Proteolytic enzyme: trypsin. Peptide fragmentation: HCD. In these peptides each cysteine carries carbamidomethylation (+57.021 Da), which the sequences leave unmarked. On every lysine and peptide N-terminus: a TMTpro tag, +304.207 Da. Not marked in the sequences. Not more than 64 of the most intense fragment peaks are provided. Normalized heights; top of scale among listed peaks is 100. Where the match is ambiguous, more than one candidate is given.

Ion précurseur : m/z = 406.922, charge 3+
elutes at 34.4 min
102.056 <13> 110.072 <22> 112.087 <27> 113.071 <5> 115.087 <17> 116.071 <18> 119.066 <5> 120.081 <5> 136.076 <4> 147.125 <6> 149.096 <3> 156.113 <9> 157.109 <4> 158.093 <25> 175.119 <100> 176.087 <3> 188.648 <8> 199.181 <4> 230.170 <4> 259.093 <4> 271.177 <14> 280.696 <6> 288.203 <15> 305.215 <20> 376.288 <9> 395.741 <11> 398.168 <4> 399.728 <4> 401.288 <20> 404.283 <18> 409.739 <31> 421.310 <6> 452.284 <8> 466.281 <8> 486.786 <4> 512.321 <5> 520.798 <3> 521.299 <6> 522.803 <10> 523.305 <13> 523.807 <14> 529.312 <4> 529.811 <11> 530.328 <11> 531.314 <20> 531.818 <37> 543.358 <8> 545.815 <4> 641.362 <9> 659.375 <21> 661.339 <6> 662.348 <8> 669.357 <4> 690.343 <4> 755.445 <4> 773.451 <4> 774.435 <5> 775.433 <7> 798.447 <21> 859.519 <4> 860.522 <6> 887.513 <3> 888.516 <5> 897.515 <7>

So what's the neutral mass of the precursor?
Neutral mass = 3 × (m/z − 1.00728) = 1217.744 Da.

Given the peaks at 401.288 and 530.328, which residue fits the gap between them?
gap=129.040; residue=glutamate (E); residue mass=129.043

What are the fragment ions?
175.12 is y1 +R | 288.20 is y2 +L | 401.29 is y3 +L | 530.33 is y4 +E | 659.38 is y5 +E | 404.28 is b1 +V | 280.70 is b2++ +R | 409.74 is b4++ +EE | 466.28 is b5++ +L | 157.11 is y1-H2O | 158.09 is y1-NH3 | 271.18 is y2-NH3 | 512.32 is y4-H2O | 641.36 is y5-H2O | 798.45 is y6-NH3 | 399.73 is y6-NH3++ | 543.36 is b2-NH3 | 376.29 is a1 | 259.09 is internal EE | 102.06 is imm E | 112.09 is imm R-NH3 | 305.22 is intact tag

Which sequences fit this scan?
VREELLR (0.99)

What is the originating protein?
B-cell CLL/lymphoma 9-like protein (BCL9L, Q86UU0, Homo sapiens), residues 674 to 680 (other genes whose proteins hold it: 1).